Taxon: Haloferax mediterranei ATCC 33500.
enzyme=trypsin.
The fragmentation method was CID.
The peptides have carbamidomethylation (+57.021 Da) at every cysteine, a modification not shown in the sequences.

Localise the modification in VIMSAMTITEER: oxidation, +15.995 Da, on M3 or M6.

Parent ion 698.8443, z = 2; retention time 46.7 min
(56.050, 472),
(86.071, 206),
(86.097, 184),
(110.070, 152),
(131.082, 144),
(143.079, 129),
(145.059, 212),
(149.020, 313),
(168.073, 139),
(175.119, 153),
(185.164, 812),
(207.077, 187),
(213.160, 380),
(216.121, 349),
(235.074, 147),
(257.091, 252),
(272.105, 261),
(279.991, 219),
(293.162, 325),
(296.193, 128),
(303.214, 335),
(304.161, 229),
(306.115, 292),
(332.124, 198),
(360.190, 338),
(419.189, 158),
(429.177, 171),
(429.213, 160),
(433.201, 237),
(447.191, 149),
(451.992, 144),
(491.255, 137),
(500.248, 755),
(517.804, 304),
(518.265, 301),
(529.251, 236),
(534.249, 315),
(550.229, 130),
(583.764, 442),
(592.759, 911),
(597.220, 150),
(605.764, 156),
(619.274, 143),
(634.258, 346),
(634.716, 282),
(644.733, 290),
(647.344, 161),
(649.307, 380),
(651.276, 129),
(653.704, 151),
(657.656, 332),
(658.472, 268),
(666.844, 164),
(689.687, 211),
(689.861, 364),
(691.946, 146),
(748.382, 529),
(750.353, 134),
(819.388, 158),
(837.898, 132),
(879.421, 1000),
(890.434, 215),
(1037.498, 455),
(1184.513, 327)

Modified at M3: VIM[+15.9949]SAMTITEER. Evidence: b3 at 360.190, y7 at 879.421 and y9 at 1037.498. Fits M3. Does not fit M6.

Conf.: 99%
Fragment annotation:
Imm-L/I: 86.097
y1: 175.119
a2: 185.164
b2: 213.160
internal-M[+15.9949]S: 235.074
y2: 304.161
b3: 360.190
b4-H2O: 429.213
y3: 433.201
b5-H2O: 500.248
b5: 518.265
y4: 534.249
y10-H2O++: 583.764
y10++: 592.759
y5: 647.344
b6: 649.307
parent-CH4SO++: 666.844
y6: 748.382
b7: 750.353
y7: 879.421
y9: 1037.498
y10: 1184.513